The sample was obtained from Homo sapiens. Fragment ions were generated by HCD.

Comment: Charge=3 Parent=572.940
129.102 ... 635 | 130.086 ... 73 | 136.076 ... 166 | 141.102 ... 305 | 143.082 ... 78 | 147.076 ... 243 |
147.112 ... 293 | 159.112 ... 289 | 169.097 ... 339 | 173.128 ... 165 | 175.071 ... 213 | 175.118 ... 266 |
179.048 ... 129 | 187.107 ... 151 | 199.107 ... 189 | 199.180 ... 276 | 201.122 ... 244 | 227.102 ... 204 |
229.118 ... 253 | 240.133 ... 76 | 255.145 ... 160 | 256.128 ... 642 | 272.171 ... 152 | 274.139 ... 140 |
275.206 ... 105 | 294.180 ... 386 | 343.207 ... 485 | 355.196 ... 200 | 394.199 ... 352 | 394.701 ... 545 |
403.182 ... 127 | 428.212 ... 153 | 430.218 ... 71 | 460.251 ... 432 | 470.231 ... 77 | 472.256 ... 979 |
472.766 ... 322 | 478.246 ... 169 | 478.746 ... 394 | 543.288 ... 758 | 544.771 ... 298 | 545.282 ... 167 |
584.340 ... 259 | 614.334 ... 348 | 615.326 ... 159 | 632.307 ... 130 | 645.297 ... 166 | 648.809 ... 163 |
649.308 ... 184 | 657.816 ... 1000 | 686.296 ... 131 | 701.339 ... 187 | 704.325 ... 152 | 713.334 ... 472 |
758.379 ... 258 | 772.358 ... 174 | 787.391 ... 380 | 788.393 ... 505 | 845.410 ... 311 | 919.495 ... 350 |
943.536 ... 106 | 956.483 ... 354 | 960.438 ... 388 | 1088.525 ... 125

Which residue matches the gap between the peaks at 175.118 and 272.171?
The two peaks differ by 97.053; this matches proline (P), residue mass 97.053.

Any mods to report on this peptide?
Modifications to report: none.

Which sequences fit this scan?
SSVEPEKDSGSAAEAPR (confident, 99%)

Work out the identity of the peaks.
y1 175.118 | y2 272.171 | y3 343.207 | y4 472.256 | y5 543.288 | y8 758.379 | y9 845.410 | y10 960.438 | y11 1088.525 | y11^2 544.771 | y13^2 657.816 | b2 175.071 | b3 274.139 | b4 403.182 | y2-NH3 255.145 | y13-H2O^2 648.809 | y13-NH3^2 649.308 | y14-H2O^2 713.334 | b3-H2O 256.128 | a2 147.076 | AP-CO internal 141.102 | AA internal 143.082 | SV-CO internal 159.112 | AP internal 169.097 | SV internal 187.107 | EP-CO internal 199.107 | VE-CO internal 201.122 | EP internal 227.102 | VE internal 229.118 | PEK internal 355.196

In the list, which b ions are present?
b2, b3 and b4.

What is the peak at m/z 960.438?
You are looking at y10 at m/z 960.438, which corresponds to the last 10 residues (DSGSAAEAPR), charge 1+.

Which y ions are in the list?
y1, y2, y3, y4, y5, y8, y9, y10, y11 and y13.